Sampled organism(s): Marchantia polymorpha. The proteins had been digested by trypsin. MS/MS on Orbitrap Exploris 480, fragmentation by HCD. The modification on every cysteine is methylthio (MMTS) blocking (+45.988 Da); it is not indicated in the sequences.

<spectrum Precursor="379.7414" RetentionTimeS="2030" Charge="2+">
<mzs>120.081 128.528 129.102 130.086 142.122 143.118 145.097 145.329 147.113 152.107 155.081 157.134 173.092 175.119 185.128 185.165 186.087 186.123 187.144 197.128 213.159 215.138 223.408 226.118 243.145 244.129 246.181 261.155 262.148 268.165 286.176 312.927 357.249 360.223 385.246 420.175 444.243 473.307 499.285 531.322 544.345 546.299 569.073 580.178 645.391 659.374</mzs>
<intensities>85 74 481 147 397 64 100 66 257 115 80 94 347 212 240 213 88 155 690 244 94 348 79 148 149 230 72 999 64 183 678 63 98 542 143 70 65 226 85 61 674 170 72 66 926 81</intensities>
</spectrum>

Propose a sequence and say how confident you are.
ITALVNK
Chance of being right: 99%

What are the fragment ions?
y(1)-H2O 129.102
y(1)-NH3 130.086
int(TA-CO) 145.097
y(1) 147.113
int(TA-H2O) 155.081
int(AL-CO) 157.134
int(TA) 173.092
int(AL) 185.128
int(LV-CO) 185.165
a(2) 187.144
b(2)-H2O 197.128
int(LV) 213.159
b(2) 215.138
y(2)-H2O 243.145
y(2)-NH3 244.129
y(2) 261.155
b(3)-H2O 268.165
b(3) 286.176
y(3) 360.223
int(TALV) 385.246
y(4) 473.307
y(5) 544.345
y(6) 645.391

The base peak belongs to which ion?
m/z 261.155 is identified as y(2), representing the last 2 residues (NK), charge 1+.